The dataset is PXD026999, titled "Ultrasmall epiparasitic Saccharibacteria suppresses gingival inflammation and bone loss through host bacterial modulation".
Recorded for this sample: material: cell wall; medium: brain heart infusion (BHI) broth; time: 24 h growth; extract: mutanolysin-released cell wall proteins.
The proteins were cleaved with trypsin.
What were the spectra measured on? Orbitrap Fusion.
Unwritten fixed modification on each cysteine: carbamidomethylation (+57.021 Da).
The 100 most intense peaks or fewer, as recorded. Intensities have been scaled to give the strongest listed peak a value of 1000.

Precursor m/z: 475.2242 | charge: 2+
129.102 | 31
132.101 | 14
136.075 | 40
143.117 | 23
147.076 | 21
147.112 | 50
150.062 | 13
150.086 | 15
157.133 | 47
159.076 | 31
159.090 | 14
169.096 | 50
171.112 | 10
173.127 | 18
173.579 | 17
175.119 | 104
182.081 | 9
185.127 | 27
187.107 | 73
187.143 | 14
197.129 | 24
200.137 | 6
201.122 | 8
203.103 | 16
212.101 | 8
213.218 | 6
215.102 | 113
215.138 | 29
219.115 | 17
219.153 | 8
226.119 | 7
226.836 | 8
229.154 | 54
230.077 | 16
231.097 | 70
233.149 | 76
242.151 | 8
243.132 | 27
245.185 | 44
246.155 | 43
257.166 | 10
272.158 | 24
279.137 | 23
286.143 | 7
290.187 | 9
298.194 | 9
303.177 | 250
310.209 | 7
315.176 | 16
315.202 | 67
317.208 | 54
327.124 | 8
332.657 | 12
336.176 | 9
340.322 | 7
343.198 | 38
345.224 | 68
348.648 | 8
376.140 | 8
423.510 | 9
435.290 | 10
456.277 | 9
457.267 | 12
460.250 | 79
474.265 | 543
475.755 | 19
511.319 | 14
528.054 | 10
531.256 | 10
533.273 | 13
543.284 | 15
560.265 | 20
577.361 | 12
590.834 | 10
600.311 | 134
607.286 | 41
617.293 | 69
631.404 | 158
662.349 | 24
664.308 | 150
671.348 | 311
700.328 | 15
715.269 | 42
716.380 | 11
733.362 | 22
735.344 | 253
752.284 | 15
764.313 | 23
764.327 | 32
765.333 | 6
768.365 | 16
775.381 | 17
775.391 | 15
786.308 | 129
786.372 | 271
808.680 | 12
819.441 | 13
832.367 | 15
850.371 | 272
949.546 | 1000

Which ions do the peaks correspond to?
y1 +R = 175.119, y2 +A = 246.155, y3 +V = 345.224, y4 +D = 460.250, y5 +M[Oxidation] = 607.286, y6 +G = 664.308, y6 2+ = 332.657, y7 +A = 735.344, y8 +D = 850.371, b2 +VD = 215.102, y5-CH4SO = 543.284, y6-CH4SO = 600.311, y7-CH4SO = 671.348, y8-CH4SO = 786.372, y8-H2O = 832.367, a2 = 187.107

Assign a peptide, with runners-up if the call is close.
VDAGM[Oxidation]DVAR (99%)

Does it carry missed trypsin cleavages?
Missed cleavages: none.